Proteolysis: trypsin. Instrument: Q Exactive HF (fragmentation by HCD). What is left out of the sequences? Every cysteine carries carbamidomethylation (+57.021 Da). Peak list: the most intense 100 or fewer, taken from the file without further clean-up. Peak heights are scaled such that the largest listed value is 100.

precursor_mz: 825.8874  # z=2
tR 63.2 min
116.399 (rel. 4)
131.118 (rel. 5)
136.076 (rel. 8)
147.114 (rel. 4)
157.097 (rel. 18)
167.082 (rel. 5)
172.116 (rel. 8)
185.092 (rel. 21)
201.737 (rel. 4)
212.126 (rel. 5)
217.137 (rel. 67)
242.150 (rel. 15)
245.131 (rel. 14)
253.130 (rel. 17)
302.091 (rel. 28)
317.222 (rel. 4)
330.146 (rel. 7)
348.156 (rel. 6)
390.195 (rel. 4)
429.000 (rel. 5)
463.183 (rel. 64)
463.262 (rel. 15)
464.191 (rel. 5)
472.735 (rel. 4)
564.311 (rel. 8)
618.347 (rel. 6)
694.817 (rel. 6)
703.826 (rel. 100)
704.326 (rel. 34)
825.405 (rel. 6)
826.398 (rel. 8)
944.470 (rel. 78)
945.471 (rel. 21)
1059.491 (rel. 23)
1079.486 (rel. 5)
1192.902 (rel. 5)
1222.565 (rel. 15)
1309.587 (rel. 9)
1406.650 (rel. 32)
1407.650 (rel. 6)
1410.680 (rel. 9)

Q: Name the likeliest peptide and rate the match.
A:
1. MIPSYDPNDTEAGLK [near certain]

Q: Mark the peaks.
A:
y1: 147.11
y3: 317.22
y6: 618.35
y9: 944.47
y9 2+: 472.74
y10: 1059.49
y11: 1222.57
y12: 1309.59
y13: 1406.65
y13 2+: 703.83
b2: 245.13
y13-H2O 2+: 694.82
a2: 217.14
internal PS-CO: 157.10
internal PS-H2O: 167.08
internal PS: 185.09
internal AGL: 242.15
internal PSY-H2O: 330.15
internal PSY: 348.16
internal PSYD: 463.18
imm Y: 136.08
y13 2+ isotope: 704.33
y9 isotope: 945.47
y13 isotope: 1407.65

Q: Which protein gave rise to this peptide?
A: Indole-3-acetic acid-amido synthetase GH3.17 (GH3.17, Q9FZ87), residues 1 to 15.